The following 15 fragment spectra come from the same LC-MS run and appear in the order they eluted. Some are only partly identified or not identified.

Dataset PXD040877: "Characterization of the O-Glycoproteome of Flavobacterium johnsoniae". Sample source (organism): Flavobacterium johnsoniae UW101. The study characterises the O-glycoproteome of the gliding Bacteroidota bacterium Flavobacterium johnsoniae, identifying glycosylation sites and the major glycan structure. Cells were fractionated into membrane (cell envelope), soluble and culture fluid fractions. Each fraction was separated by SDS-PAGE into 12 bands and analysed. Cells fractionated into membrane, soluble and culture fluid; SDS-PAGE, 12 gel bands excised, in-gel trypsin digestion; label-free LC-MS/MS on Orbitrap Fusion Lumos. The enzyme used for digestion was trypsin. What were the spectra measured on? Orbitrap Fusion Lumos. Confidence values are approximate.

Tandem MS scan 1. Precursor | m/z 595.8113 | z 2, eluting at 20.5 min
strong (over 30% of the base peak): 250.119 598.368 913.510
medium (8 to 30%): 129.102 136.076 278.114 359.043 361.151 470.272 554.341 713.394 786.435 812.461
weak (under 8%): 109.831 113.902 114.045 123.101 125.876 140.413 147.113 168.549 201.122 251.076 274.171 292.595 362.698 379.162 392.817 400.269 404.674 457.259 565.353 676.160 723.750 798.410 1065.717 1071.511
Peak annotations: 147.11 [y1], 400.27 [y3], 598.37 [y5], 713.39 [y6], 812.46 [y7], 913.51 [y8], 457.26 [y8++], 278.11 [b2], 379.16 [b3], 129.10 [y1-H2O], 361.15 [b3-H2O], 250.12 [a2], 201.12 [internal-TV], 136.08 [Imm-Y]
Suggested sequence: NYTVDPTPRK, probability 99%
Theoretical neutral mass: 1189.6091 Da; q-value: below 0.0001; Organism: Flavobacterium johnsoniae; Neutral mass: 1189.608 Da

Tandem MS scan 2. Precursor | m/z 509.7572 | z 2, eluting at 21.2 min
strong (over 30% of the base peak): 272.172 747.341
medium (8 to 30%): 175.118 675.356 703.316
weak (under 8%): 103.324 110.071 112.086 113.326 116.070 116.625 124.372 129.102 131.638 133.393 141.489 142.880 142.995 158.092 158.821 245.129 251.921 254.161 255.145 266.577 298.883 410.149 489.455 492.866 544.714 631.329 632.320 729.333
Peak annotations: 175.12 [y1], 272.17 [y2], 747.34 [b7], 158.09 [y1-NH3], 254.16 [y2-H2O], 255.15 [y2-NH3], 729.33 [b7-H2O], 112.09 [Imm-R-NH3]
Suggested sequence: NNGKMTTPR, probability 45% / none of these, probability 55%
Neutral mass: 1017.500 Da

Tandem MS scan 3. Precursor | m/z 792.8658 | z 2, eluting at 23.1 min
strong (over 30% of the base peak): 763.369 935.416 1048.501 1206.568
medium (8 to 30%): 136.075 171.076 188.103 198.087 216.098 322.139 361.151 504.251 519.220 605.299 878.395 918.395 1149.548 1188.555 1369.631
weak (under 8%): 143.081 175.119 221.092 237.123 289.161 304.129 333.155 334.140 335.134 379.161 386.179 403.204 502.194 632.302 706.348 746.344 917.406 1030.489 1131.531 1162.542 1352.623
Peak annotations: 175.12 [y1], 289.16 [y2], 403.20 [y3], 504.25 [y4], 605.30 [y5], 706.35 [y6], 763.37 [y7], 878.40 [y8], 935.42 [y9], 1048.50 [y10], 1149.55 [y11], 1206.57 [y12], 1369.63 [y13], 216.10 [b2], 379.16 [b3], 386.18 [y3-NH3], 746.34 [y7-NH3], 917.41 [y9-H2O], 918.40 [y9-NH3], 1030.49 [y10-H2O], 1131.53 [y11-H2O], 1188.56 [y12-H2O], 198.09 [b2-H2O], 361.15 [b3-H2O], 519.22 [b5-H2O], 632.30 [b6-H2O], 188.10 [a2], 221.09 [internal-YG], 304.13 [internal-TYG-H2O], 322.14 [internal-TYG], 136.08 [Imm-Y]
Suggested sequence: NTYGTLGDGTTTNNR, probability 99%
Theoretical neutral mass: 1583.7176 Da; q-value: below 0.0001; Organism: Flavobacterium johnsoniae; Neutral mass: 1583.717 Da

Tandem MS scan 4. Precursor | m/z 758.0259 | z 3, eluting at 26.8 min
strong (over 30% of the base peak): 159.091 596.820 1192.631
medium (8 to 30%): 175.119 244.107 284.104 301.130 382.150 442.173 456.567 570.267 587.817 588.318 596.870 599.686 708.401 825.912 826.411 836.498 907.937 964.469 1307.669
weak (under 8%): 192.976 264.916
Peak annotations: 175.12 [y1], 708.40 [y5], 836.50 [y6], 1192.63 [y10], 596.82 [y10++], 1307.67 [y11], 825.91 [y15++], 964.47 [y17++], 587.82 [y10-H2O++], 442.17 [b4-NH3], 244.11 [internal-GW], 301.13 [internal-WN], 159.09 [Imm-W], 588.32 [y10-H2O++ iso1], 826.41 [y15++ iso1]
Suggested sequence: TGWNYGNTADPGSDKYKLER, probability 90%
Theoretical neutral mass: 2271.0556 Da; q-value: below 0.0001; Organism: Flavobacterium johnsoniae; Neutral mass: 2271.056 Da

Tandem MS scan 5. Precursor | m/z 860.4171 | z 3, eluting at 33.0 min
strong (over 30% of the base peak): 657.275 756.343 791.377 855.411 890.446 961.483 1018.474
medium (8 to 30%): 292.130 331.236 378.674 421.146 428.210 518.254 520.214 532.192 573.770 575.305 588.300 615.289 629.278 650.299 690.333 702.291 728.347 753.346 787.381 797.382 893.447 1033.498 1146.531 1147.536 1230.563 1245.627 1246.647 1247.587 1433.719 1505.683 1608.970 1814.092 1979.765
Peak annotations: 331.24 [y3], 575.31 [y5], 690.33 [y6], 791.38 [y7], 890.45 [y8], 961.48 [y9], 1245.63 [y12], 1433.72 [y14], 421.15 [b4], 520.21 [b5], 657.28 [b6], 756.34 [b7], 378.67 [b7++], 855.41 [b8], 428.21 [b8++], 1018.47 [b9], 1146.53 [b10], 573.77 [b10++], 1247.59 [b11], 1505.68 [b14], 753.35 [b14++], 1230.56 [b11-NH3], 615.29 [b11-H2O++], 629.28 [a6], 728.35 [a7], 292.13 [internal-YQ], 1147.54 [b10 iso1]
Suggested sequence: [-17.0265]-QGHDVHVVYQTSGNIAVTDDEALK, probability 99%
Theoretical neutral mass: 2578.2300 Da; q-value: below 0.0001; Organism: Flavobacterium johnsoniae; Neutral mass: 2578.229 Da

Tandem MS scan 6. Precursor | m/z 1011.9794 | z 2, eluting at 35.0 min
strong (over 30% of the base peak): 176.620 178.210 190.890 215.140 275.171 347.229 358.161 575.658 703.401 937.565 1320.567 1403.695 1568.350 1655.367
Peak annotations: 347.23 [y3], 703.40 [y6], 1403.70 [y12], 358.16 [b3], 1320.57 [b11], 215.14 [a2]
Suggested sequence: LEDFDNDEDKVIQDSLK, probability 90%
Theoretical neutral mass: 2021.9429 Da; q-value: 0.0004; Organism: Flavobacterium johnsoniae; Neutral mass: 2021.944 Da

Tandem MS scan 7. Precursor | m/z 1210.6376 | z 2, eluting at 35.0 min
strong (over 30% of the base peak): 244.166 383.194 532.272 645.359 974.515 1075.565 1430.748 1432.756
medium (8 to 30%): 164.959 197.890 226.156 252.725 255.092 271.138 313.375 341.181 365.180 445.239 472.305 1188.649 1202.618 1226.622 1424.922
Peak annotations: 244.17 [y2], 445.24 [y4], 532.27 [y5], 645.36 [y6], 974.52 [y9], 1075.57 [y10], 1188.65 [y11], 1430.75 [y13], 226.16 [y2-H2O], 341.18 [y3-NH3], 383.19 [b4-H2O]
Suggested sequence: ELTGLYANKNQITTLDLSSNPK, probability 90%
Theoretical neutral mass: 2419.2595 Da; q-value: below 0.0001; Organism: Flavobacterium johnsoniae; Neutral mass: 2419.261 Da

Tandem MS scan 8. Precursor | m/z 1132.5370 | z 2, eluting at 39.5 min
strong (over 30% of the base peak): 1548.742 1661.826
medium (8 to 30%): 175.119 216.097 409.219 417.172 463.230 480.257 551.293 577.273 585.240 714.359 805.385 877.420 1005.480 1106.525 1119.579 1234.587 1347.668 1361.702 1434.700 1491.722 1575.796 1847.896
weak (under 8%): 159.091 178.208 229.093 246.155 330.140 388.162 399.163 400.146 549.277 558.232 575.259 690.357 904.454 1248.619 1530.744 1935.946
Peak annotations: 175.12 [y1], 246.16 [y2], 409.22 [y3], 480.26 [y4], 551.29 [y5], 714.36 [y6], 877.42 [y7], 1005.48 [y8], 1106.53 [y9], 1234.59 [y10], 1347.67 [y11], 1434.70 [y12], 1491.72 [y13], 1548.74 [y14], 1661.83 [y15], 1847.90 [y16], 216.10 [b2], 330.14 [b3], 417.17 [b4], 463.23 [y4-NH3], 1530.74 [y14-H2O], 399.16 [b4-H2O], 400.15 [b4-NH3], 585.24 [b5-H2O], 229.09 [internal-NN], 388.16 [internal-NSW], 159.09 [Imm-W]
Suggested sequence: TNNSWIGGSLQTQYYAAYAR, probability 99%
Theoretical neutral mass: 2263.0658 Da; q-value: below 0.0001; Organism: Flavobacterium johnsoniae; Neutral mass: 2263.059 Da

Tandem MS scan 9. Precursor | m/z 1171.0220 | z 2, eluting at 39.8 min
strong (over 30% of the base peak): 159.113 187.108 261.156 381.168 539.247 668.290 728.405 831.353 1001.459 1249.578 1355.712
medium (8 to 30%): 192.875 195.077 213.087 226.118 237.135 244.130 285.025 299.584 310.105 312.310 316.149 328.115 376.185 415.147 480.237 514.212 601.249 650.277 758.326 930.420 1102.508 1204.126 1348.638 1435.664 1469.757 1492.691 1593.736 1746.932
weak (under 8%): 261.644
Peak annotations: 261.16 [y2], 376.19 [y3], 539.25 [y4], 668.29 [y5], 831.35 [y6], 930.42 [y7], 1001.46 [y8], 1102.51 [y9], 1249.58 [y10], 1348.64 [y11], 1435.66 [y12], 1492.69 [y13], 1593.74 [y14], 187.11 [b2], 316.15 [b3], 244.13 [y2-NH3], 650.28 [y5-H2O], 514.21 [b5-H2O], 601.25 [b6-H2O], 159.11 [a2]
Suggested sequence: SVETDSETGSVFTAVYEYDNK, probability 99%
Theoretical neutral mass: 2340.0281 Da; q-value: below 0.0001; Organism: Flavobacterium johnsoniae; Neutral mass: 2340.029 Da

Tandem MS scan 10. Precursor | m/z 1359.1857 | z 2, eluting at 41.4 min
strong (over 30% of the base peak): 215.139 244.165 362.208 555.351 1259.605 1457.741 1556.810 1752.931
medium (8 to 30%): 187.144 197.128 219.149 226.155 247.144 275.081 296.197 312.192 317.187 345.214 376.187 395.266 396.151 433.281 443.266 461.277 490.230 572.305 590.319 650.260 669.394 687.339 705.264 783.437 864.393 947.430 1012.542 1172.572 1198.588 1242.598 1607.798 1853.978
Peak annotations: 244.17 [y2], 345.21 [y3], 555.35 [y5], 669.39 [y6], 783.44 [y7], 1012.54 [y9], 1172.57 [y10], 1259.61 [y11], 1457.74 [y13], 1556.81 [y14], 1752.93 [y16], 1853.98 [y17], 215.14 [b2], 362.21 [b3], 461.28 [b4], 590.32 [b5], 864.39 [b7], 226.16 [y2-H2O], 197.13 [b2-H2O], 443.27 [b4-H2O], 572.31 [b5-H2O], 687.34 [b6-NH3], 947.43 [b8-H2O], 187.14 [a2], 433.28 [a4], 219.15 [internal-FV-CO], 247.14 [internal-FV], 275.08 [internal-NC[+57.0215]], 296.20 [internal-PVV], 312.19 [internal-PLT], 376.19 [internal-FVE], 395.27 [internal-PVVV], 490.23 [internal-FVEN]
Suggested sequence: TIFVENC[+57.0215]TPVVVVSC[+57.0215]TQNNPLTPK, probability 99%
Theoretical neutral mass: 2716.3564 Da; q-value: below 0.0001; Organism: Flavobacterium johnsoniae; Neutral mass: 2716.357 Da

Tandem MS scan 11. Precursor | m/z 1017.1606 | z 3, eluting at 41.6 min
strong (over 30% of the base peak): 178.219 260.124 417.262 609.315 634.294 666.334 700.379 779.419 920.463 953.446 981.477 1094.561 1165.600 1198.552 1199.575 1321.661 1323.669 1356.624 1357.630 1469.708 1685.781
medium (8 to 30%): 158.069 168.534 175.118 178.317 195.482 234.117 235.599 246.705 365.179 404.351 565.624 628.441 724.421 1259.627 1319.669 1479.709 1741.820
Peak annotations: 666.33 [y6], 779.42 [y7], 981.48 [y9], 1094.56 [y10], 1165.60 [y11], 1479.71 [y14], 417.26 [b3], 700.38 [b6], 920.46 [b8], 1198.55 [b10], 1356.62 [b12], 1469.71 [b13], 1685.78 [b15], 634.29 [b11-H2O++], 1357.63 [b12 iso1]
Suggested sequence: RFIPADYGYDSALTDAQAISDLSTTTEK, probability 90%
Theoretical neutral mass: 3048.4564 Da; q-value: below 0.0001; Organism: Flavobacterium johnsoniae; Neutral mass: 3048.460 Da

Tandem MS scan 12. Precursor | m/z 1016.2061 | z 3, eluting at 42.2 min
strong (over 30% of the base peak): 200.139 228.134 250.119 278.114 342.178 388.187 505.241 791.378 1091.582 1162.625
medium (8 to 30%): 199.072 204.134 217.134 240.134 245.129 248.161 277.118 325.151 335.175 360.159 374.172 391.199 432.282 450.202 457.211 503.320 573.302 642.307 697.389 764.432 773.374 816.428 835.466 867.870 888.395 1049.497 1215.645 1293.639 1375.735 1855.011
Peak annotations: 248.16 [y2], 432.28 [y4], 503.32 [y5], 764.43 [y7], 835.47 [y8], 1091.58 [y11], 1162.63 [y12], 1375.74 [y14], 228.13 [b2], 342.18 [b3], 505.24 [b4], 573.30 [y12-NH3++], 325.15 [b3-NH3], 200.14 [a2], 250.12 [internal-NY-CO], 278.11 [internal-NY], 391.20 [internal-LNY]
Suggested sequence: NLNYIGLGQLDLDNKNVAGAQANFALATK, probability 90%
Theoretical neutral mass: 3045.5883 Da; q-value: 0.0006; Organism: Flavobacterium johnsoniae; Neutral mass: 3045.596 Da

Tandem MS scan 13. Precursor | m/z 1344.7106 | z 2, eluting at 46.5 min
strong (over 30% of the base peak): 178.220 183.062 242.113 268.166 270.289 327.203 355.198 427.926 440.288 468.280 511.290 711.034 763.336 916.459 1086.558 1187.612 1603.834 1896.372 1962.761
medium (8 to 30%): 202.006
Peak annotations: 916.46 [y8], 1086.56 [y10], 1187.61 [y11], 1603.83 [y15], 242.11 [b3], 355.20 [b4], 468.28 [b5], 327.20 [a4], 440.29 [a5], 268.17 [internal-PGL]
Suggested sequence: SPGLITTTGSGITTTITGLTAGTYTFR, probability 90%
Theoretical neutral mass: 2687.4018 Da; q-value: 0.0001; Organism: Flavobacterium johnsoniae; Neutral mass: 2687.407 Da

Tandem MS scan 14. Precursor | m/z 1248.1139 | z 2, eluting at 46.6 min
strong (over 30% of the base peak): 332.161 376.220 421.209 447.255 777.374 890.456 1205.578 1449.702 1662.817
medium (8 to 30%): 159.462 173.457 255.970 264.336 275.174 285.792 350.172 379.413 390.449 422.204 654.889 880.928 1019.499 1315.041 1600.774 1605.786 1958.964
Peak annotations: 275.17 [y3], 376.22 [y4], 447.26 [y5], 777.37 [y8], 890.46 [y9], 1019.50 [y10], 1205.58 [y11], 1449.70 [y13], 1662.82 [y16], 350.17 [b3], 421.21 [b4], 1605.79 [b15], 332.16 [b3-H2O]
Suggested sequence: TTFAVQNAGGVMIWELSQDATGAK, probability 90%
Theoretical neutral mass: 2494.2162 Da; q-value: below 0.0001; Organism: Flavobacterium johnsoniae; Neutral mass: 2494.213 Da

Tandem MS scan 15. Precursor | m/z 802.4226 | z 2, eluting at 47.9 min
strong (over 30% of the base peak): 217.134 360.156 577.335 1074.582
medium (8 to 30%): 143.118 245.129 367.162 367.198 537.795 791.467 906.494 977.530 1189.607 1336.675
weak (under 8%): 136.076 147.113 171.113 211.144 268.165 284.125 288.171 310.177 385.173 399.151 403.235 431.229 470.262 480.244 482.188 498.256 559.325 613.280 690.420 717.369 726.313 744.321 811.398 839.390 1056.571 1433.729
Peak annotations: 147.11 [y1], 310.18 [y2], 367.20 [y3], 577.34 [y5], 690.42 [y6], 791.47 [y7], 906.49 [y8], 977.53 [y9], 1074.58 [y10], 537.80 [y10++], 1189.61 [y11], 1336.68 [y12], 1433.73 [y13], 717.37 [y13++], 171.11 [b2], 268.17 [b3], 1056.57 [y10-H2O], 143.12 [a2], 211.14 [internal-IP], 217.13 [internal-PF-CO], 245.13 [internal-PF], 284.13 [internal-DPA], 360.16 [internal-PFD], 385.17 [internal-PADT], 399.15 [internal-DPAD], 431.23 [internal-PLGY], 498.26 [internal-PADTI], 136.08 [Imm-Y]
Suggested sequence: AVPFDPADTIPLGYK, probability 99%
Theoretical neutral mass: 1602.8294 Da; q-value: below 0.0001; Organism: Flavobacterium johnsoniae; Neutral mass: 1602.831 Da